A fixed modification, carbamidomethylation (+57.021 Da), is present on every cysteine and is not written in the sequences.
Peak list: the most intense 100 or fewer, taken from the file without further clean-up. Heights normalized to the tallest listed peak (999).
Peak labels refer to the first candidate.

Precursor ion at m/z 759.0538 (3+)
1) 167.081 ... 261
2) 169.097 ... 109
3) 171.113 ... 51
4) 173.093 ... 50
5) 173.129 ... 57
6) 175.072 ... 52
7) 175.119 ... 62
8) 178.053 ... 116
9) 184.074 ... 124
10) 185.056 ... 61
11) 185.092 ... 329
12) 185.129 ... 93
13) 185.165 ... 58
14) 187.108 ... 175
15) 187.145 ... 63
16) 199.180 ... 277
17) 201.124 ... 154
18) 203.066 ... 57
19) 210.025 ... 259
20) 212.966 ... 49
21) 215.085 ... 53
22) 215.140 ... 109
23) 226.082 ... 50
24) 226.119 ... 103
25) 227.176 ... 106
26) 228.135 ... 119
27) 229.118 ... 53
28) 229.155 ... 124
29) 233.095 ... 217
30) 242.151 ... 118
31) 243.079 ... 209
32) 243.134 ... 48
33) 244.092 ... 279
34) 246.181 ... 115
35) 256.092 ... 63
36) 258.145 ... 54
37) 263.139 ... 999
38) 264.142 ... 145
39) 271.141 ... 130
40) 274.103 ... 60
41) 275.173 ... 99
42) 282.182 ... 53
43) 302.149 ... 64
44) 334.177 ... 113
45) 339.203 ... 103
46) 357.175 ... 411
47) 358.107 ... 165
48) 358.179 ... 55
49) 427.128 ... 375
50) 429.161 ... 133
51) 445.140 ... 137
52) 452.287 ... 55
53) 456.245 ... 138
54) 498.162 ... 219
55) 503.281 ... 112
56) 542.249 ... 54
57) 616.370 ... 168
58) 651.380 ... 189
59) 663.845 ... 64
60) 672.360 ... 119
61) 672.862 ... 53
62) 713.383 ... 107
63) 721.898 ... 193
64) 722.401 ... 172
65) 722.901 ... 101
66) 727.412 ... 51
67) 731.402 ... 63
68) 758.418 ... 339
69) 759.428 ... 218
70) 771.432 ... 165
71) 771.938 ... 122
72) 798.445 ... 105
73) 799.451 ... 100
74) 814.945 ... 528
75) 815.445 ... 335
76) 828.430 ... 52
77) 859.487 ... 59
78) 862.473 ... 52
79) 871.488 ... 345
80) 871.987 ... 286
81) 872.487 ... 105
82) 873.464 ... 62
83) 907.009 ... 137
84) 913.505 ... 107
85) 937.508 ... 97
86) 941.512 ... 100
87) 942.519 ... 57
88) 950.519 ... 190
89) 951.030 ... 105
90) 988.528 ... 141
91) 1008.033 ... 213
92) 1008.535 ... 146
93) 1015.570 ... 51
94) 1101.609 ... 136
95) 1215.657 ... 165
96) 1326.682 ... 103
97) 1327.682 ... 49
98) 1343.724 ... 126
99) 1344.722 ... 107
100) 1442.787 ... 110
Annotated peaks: y2 +VK 246.181, y4 +QE 503.281, y5 +L 616.370, y6 +D 731.402, y7 +K 859.487, y8 +E 988.528, y9 +L 1101.609, y10 +N 1215.657, y11 +Q 1343.724, y11++ 672.360, y12 +V 1442.787, y12++ 721.898, y13++ +V 771.432, y14++ +S 814.945, y15++ +L 871.488, y16++ +A 907.009, y17++ +S 950.519, y18++ +D 1008.033, y2-NH3 229.155, y6-H2O 713.383, y11-NH3 1326.682, y11-NH3++ 663.845, y15-H2O++ 862.473, y17-H2O++ 941.512, b2-H2O 243.079, b3-H2O 358.107, b4-H2O 445.140, a2 233.095, int DSA-H2O 256.092, int DSA 274.103, int NLE 357.175, int NLE isotope 358.179, y11++ isotope 672.862, y12++ isotope 722.401, y12++ 2nd isotope 722.901, y13++ isotope 771.938, y14++ isotope 815.445, y15++ isotope 871.987, y15++ 2nd isotope 872.487, y18++ isotope 1008.535, y11-NH3 isotope 1327.682, y11 isotope 1344.722
Likeliest peptide: EMDSALSVVQNLEKDLQEVK
Confidence in the match: high, 99%
Precursor mass error: -0.8 ppm
Share of listed intensity explained: 45%
Bond coverage: 16 of 19
Protein: Talin-1 (TLN1, Q9Y490)
Protein's organism: Homo sapiens
Neutral mass: 2274.140 Da
Residues whose order the peaks leave open: E1-M2, Q17-E18, V19-K20

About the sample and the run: The sample was sourced from Homo sapiens. Sample conditions: material: lung tissue; clinical group: adjacent non-malignant lung tissue; method: nanoLC-MS/MS, Q Exactive Plus, data-dependent, label-free. The fragments were produced by HCD.